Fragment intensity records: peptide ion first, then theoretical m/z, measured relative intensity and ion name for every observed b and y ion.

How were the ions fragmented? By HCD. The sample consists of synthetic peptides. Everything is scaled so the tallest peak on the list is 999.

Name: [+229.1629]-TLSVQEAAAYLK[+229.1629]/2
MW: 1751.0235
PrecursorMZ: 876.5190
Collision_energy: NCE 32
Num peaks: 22
331.218 569 b1
376.276 999 y1
444.302 519 b2
489.360 559 y2
531.334 669 b3
630.402 599 b4
652.423 579 y3
723.460 500 y4
758.461 450 b5
794.497 490 y5
865.534 609 y6
887.504 629 b6
958.541 480 b7
994.577 440 y7
1029.578 509 b8
1100.615 589 b9
1122.636 659 y8
1221.704 230 y9
1263.678 340 b10
1308.736 420 y10
1376.762 230 b11
1421.820 280 y11

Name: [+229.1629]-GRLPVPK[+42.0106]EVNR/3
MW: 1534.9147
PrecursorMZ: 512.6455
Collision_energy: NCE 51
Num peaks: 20
175.119 979 y1
222.150 999 b2^2+
278.692 70 b3^2+
287.192 250 b1
289.162 170 y2
327.218 190 b4^2+
376.753 140 b5^2+
388.230 330 y3
392.719 70 y6^2+
425.279 180 b6^2+
443.293 220 b2
510.332 200 b7^2+
517.273 270 y4
574.853 80 b8^2+
687.378 270 y5
752.498 90 b5
784.431 679 y6
849.551 90 b6
980.552 120 y8
1093.636 70 y9

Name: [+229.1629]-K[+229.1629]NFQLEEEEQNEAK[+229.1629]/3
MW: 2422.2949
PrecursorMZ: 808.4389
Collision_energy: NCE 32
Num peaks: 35
294.218 40 b1^2+
351.239 80 b2^2+
376.276 460 y1
409.732 10 y5^2+
424.773 170 b3^2+
447.313 669 y2
488.803 789 b4^2+
545.345 470 b5^2+
576.355 360 y3
587.428 70 b1
609.866 859 b6^2+
674.387 839 b7^2+
690.398 619 y4
701.471 50 b2
738.909 839 b8^2+
803.430 999 b9^2+
818.457 360 y5
848.539 60 b3
867.459 460 b10^2+
924.481 230 b11^2+
947.500 280 y6
976.598 130 b4
989.002 240 b12^2+
1024.521 100 b13^2+
1076.542 200 y7
1089.682 90 b5
1205.585 170 y8
1218.725 100 b6
1334.627 140 y9
1347.767 80 b7
1447.711 80 y10
1476.810 70 b8
1575.770 20 y11
1605.852 70 b9
1722.838 10 y12

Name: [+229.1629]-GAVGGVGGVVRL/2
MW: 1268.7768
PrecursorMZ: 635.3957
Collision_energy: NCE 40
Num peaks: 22
132.102 20 y1
287.192 390 b1
288.203 130 y2
358.229 689 b2
387.271 60 y3
457.297 380 b3
486.340 10 y4
514.319 150 b4
543.361 70 y5
569.848 230 b11^2+
571.340 629 b5
600.383 100 y6
670.409 270 b6
699.451 40 y7
727.430 210 b7
756.473 110 y8
784.451 999 b8
813.494 310 y9
883.520 440 b9
912.562 170 y10
982.588 140 b10
983.600 180 y11

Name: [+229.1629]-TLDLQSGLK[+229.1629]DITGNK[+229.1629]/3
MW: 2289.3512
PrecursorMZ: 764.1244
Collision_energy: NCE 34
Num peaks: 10
331.218 400 b1
376.276 200 y1
547.340 200 y3
559.329 799 b3
648.388 400 y4
707.937 200 b9^2+
745.951 400 y10^2+
761.472 400 y5
765.451 999 b10^2+
866.522 599 y12^2+